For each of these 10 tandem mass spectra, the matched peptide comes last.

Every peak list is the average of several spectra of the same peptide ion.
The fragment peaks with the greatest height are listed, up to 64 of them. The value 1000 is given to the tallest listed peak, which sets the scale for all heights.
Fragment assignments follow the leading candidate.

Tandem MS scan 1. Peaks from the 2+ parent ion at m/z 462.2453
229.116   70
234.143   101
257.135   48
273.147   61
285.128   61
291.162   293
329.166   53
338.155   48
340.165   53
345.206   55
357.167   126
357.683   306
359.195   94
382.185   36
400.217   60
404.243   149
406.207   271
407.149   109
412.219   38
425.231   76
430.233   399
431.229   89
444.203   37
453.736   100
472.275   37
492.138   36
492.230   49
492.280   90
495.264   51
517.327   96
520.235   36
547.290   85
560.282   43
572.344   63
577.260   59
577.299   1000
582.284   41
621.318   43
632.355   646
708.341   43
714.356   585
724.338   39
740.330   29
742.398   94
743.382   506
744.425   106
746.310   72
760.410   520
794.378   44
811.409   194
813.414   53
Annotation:
- y2+, 234.143
- y3-H2O+, 273.147
- y3+, 291.162
- int. QDL, 357.167
- y4+, 404.243
- b3+, 407.149
- precursor-NH3++, 453.736
- y5+, 517.327
- b4+, 520.235
- y6+, 632.355
- y7-H2O+, 742.398
- y7-NH3+, 743.382
- y7+, 760.410
Candidate: YQDLIGSK, probability 0.99
Modifications: none
Residues whose order the peaks leave open: S7-K8

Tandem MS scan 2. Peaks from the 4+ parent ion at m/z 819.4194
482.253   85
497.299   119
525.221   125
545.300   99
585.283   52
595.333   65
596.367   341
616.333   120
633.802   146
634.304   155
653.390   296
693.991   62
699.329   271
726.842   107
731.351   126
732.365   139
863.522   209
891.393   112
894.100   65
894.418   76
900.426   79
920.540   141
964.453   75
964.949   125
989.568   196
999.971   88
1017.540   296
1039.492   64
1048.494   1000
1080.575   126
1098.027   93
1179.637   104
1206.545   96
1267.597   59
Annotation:
- int. PAELA, 482.253
- b5+, 497.299
- y9++, 525.221
- y4+, 545.300
- int. PAELAL, 595.333
- b6+, 596.367
- y5+, 616.333
- b7+, 653.390
- y19+++, 699.329
- y6+, 731.351
- y20+++, 732.365
- b9+, 863.522
- y7+, 891.393
- b10+, 920.540
- y17++, 964.453
- y17++ isotope, 964.949
- y18++, 999.971
- y19-H2O++, 1039.492
- y19++, 1048.494
- b11+, 1080.575
- y20++, 1098.027
- b12+, 1179.637
- y22++, 1206.545
Candidate: VLVQGVGPIGC[Carbamidomethyl]VPAELALHSLDGTC[Carbamidomethyl]DAELQR, probability 0.90
Modifications: carbamidomethylation on C11 and carbamidomethylation on C25
Residues whose order the peaks leave open: V1-G5, P8-I9, E15-D22, G23-T24, E28-R31

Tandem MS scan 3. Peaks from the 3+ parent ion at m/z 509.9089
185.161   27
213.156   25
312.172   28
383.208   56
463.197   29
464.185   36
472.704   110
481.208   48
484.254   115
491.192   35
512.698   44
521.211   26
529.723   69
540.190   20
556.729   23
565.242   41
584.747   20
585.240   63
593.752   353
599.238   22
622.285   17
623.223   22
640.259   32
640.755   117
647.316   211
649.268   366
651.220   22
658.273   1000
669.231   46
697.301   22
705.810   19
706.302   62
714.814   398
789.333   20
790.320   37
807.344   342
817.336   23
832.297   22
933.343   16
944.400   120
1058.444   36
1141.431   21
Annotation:
- a2+, 185.161
- b2+, 213.156
- y2+, 312.172
- y3+, 383.208
- y7-NH3++, 464.185
- y7++, 472.704
- y4+, 484.254
- y8-NH3++, 521.211
- y8++, 529.723
- y9-NH3++, 556.729
- y9++, 565.242
- y10-H2O++, 584.747
- y10-NH3++, 585.240
- y10++, 593.752
- y5+, 647.316
- y11-H2O++, 649.268
- y11++, 658.273
- y12-H2O++, 705.810
- y12-NH3++, 706.302
- y12++, 714.814
- y6-H2O+, 789.333
- y6-NH3+, 790.320
- y6+, 807.344
- y7+, 944.400
- y8+, 1058.444
Candidate: VIEGANHC[Carbamidomethyl]YTAHR, probability 0.99
Modifications: carbamidomethylation on C8
Residues whose order the peaks leave open: H12-R13

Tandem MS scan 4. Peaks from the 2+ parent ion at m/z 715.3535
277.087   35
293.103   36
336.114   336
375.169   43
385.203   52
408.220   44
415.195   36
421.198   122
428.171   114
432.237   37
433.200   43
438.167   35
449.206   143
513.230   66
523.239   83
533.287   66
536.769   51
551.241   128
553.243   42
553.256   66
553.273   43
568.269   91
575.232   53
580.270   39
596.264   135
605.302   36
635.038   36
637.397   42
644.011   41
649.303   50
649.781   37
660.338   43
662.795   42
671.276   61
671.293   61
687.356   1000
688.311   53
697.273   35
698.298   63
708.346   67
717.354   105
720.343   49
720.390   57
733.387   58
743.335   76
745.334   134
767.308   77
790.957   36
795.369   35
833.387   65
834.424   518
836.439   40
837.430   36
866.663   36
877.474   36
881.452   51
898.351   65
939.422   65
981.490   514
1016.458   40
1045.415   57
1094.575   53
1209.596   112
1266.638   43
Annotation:
- b3+, 336.114
- int. LFF, 408.220
- int. PGTGD, 428.171
- y4+, 432.237
- int. GDLF, 433.200
- int. FFPG, 449.206
- y5+, 533.287
- a5+, 568.269
- b5+, 596.264
- y11++, 605.302
- y7+, 687.356
- b6+, 743.335
- y8+, 834.424
- y9+, 981.490
- y10+, 1094.575
- y11+, 1209.596
Candidate: YGDLFFPGTGDIK, probability 0.99
Modifications: none
Residues whose order the peaks leave open: Y1-G2, P7-G8, G10-K13

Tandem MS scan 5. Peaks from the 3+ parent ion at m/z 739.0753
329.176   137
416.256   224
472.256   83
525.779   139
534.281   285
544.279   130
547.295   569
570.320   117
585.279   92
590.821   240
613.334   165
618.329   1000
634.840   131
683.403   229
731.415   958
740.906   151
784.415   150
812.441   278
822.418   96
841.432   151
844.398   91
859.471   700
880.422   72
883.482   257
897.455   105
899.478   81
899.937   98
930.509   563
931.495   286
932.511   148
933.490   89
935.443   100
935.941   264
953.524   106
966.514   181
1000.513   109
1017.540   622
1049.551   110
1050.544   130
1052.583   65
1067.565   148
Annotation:
- b3+, 329.176
- y3+, 416.256
- y4+, 547.295
- b5+, 570.320
- y5+, 618.329
- b6+, 683.403
- y6+, 731.415
- b7+, 812.441
- y7+, 859.471
- b8+, 883.482
- y8+, 930.509
- b9-H2O+, 966.514
- y9-NH3+, 1000.513
- y9+, 1017.540
- y19-H2O++, 1049.551
- b10-H2O+, 1067.565
Candidate: VQTLQLEATTLSAQLAMLQR, probability 0.99
Modifications: none
Residues whose order the peaks leave open: V1-T3, L4-Q5, T9-L11, L18-R20

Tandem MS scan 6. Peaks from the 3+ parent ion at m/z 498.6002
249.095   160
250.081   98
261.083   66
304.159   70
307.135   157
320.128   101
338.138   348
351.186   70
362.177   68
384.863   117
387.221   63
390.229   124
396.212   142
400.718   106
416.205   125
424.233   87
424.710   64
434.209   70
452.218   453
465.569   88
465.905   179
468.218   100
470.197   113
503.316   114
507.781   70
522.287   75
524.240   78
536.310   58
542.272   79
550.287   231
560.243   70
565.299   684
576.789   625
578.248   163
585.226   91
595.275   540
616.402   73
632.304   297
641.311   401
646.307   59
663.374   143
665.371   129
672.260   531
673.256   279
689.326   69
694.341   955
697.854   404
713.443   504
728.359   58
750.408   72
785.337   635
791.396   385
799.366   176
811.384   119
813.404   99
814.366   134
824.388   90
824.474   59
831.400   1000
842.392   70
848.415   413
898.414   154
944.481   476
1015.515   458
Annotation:
- int. EHA-H2O, 320.128
- int. EHA, 338.138
- y9+++, 384.863
- b7++, 400.718
- y6++, 416.205
- y3-H2O+, 434.209
- y3+, 452.218
- y11+++, 465.569
- b5+, 550.287
- y4+, 565.299
- y9++, 576.789
- y10-H2O++, 632.304
- y10++, 641.311
- b6+, 663.374
- y5+, 694.341
- y11++, 697.854
- y6-NH3+, 814.366
- y6+, 831.400
- y7+, 944.481
- y8+, 1015.515
Candidate: VLEHAIHEIYNR, probability 0.99
Modifications: none
Residues whose order the peaks leave open: Y10-R12

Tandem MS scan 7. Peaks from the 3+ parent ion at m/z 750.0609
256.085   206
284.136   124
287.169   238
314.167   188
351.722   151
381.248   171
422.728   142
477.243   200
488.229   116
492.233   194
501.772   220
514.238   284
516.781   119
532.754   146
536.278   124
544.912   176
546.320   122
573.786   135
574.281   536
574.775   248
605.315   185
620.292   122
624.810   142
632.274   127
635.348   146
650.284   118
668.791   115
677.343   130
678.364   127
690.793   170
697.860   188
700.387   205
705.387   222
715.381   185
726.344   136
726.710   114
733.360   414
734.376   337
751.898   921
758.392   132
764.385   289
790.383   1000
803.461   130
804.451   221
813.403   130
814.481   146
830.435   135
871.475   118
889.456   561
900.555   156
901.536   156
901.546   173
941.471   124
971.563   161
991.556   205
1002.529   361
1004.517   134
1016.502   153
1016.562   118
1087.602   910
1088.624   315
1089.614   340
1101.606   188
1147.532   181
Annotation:
- y9++, 501.772
- int. PWMV, 514.238
- b6+, 620.292
- a7+, 705.387
- b7-H2O+, 715.381
- b7+, 733.360
- b7+ isotope, 734.376
- y13++, 758.392
- y7+, 790.383
- b8-NH3+, 813.403
- b8+, 830.435
- y8+, 889.456
- y9+, 1002.529
- b9+, 1016.502
- y10+, 1101.606
- b10+, 1147.532
Candidate: YALQSGIPWMVLVGESELQK, probability 0.90
Modifications: none
Residues whose order the peaks leave open: Y1-G6, G14-K20

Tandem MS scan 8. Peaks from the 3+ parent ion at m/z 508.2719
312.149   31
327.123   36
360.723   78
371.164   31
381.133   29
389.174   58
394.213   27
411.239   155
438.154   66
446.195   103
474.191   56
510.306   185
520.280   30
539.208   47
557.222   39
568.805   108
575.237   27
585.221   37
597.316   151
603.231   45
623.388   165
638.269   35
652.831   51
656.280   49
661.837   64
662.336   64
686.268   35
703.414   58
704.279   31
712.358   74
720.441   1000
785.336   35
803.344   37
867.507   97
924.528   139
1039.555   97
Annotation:
- b3-H2O+, 312.149
- int. GPDG, 327.123
- y6++, 360.723
- y3-NH3+, 394.213
- y3+, 411.239
- y4+, 510.306
- y9++, 520.280
- y10++, 568.805
- y11++, 597.316
- y5+, 623.388
- b7-H2O+, 638.269
- y12-H2O++, 652.831
- b7+, 656.280
- y12++, 661.837
- y12++ isotope, 662.336
- y6-NH3+, 703.414
- y13++, 712.358
- y6+, 720.441
- b8-H2O+, 785.336
- b8+, 803.344
- y7+, 867.507
- y8+, 924.528
- y9+, 1039.555
Candidate: VTEGPDGFPLVHVR, probability 0.99
Modifications: none
Residues whose order the peaks leave open: H12-R14

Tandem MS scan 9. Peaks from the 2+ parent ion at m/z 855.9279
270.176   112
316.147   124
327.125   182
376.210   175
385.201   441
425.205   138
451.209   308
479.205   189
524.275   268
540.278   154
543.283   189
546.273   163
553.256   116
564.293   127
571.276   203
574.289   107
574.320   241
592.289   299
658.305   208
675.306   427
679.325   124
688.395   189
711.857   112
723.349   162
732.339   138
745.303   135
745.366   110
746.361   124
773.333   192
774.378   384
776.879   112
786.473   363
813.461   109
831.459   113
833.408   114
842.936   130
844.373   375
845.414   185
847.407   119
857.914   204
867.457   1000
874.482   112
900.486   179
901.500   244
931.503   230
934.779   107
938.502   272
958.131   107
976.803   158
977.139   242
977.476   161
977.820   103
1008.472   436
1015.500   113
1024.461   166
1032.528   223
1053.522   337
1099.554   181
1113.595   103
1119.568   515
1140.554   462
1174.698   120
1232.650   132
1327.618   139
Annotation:
- b3+, 270.176
- b4+, 385.201
- y3+, 425.205
- y4+, 524.275
- a5+, 543.283
- b5-H2O+, 553.256
- b5+, 571.276
- b6+, 658.305
- b7+, 773.333
- b8+, 844.373
- precursor-NH3++, 847.407
- y7+, 867.457
- y8+, 938.502
- y9+, 1053.522
- y10+, 1140.554
Candidate: VGIDWSDAPFVVSYR, probability 0.99
Modifications: none
Residues whose order the peaks leave open: V1-I3, P9-V11, S13-R15

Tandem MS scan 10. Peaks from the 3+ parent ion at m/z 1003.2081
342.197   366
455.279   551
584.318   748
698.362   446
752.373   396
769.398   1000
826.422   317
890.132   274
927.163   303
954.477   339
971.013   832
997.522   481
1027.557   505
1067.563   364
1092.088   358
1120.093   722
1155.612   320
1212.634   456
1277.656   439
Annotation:
- b3+, 342.197
- b4+, 455.279
- b5+, 584.318
- b6+, 698.362
- b7-NH3+, 752.373
- b7+, 769.398
- b8+, 826.422
- y26+++, 927.163
- b9+, 954.477
- y18++, 971.013
- precursor-NH3+++, 997.522
- y19++, 1027.557
- b10+, 1067.563
- y21++, 1120.093
- y22++, 1155.612
- y23++, 1212.634
Candidate: VEILENAGQLPLAYVTAVTHGLTEIAER, probability 0.90
Modifications: none
Residues whose order the peaks leave open: V1-E2, P11-R28

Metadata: The sample is from Zea mays. Spectra were acquired by CID fragmentation.